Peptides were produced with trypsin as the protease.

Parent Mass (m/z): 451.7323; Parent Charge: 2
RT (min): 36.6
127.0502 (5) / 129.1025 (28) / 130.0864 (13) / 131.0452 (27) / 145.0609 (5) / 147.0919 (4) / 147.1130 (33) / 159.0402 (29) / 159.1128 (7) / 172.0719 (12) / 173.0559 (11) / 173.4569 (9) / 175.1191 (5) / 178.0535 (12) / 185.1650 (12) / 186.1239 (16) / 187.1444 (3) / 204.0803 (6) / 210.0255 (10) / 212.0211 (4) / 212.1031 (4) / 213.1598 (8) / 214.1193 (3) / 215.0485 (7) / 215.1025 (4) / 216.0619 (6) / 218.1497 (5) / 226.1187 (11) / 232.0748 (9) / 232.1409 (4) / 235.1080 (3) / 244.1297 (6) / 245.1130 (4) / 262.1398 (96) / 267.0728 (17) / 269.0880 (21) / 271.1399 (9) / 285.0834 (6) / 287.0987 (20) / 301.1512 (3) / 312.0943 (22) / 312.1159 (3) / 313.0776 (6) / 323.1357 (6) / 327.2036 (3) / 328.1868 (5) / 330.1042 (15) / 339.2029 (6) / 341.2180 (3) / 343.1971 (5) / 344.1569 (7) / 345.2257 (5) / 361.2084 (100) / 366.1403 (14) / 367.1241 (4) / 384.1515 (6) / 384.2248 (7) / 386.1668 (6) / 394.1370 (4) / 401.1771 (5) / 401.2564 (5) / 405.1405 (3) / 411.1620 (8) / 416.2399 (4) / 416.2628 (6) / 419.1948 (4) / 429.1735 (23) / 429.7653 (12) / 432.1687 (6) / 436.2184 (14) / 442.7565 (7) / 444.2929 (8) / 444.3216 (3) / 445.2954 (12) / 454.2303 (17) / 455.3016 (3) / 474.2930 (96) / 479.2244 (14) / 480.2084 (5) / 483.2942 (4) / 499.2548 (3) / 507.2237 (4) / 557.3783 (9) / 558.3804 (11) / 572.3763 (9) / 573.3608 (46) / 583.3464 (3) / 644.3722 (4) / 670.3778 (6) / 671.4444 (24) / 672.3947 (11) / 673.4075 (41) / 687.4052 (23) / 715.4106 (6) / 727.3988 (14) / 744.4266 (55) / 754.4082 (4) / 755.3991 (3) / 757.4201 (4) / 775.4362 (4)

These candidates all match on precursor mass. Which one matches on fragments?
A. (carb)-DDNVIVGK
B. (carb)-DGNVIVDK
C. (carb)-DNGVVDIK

Option B.

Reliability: fairly confident, 85%
Explained peaks: {"129.10": "y1-18", "130.09": "y1-17", "131.05": "a1", "147.11": "y1", "159.04": "b1", "172.07": "internal GN", "185.17": "internal VI-28", "186.12": "internal NV-28", "213.16": "internal VI", "214.12": "internal NV", "215.10": "internal VD", "216.06": "b2", "244.13": "y2-18", "245.11": "y2-17", "262.14": "y2", "271.14": "internal GNV", "312.09": "b3-18", "313.08": "b3-17", "327.20": "internal NVI", "328.19": "internal IVD", "330.10": "b3", "343.20": "y3-18", "361.21": "y3", "384.22": "internal GNVI", "401.18": "a4", "411.16": "b4-18", "429.17": "b4", "474.29": "y4", "573.36": "y5", "670.38": "y6-17", "687.41": "y6", "727.40": "y7-17", "744.43": "y7"}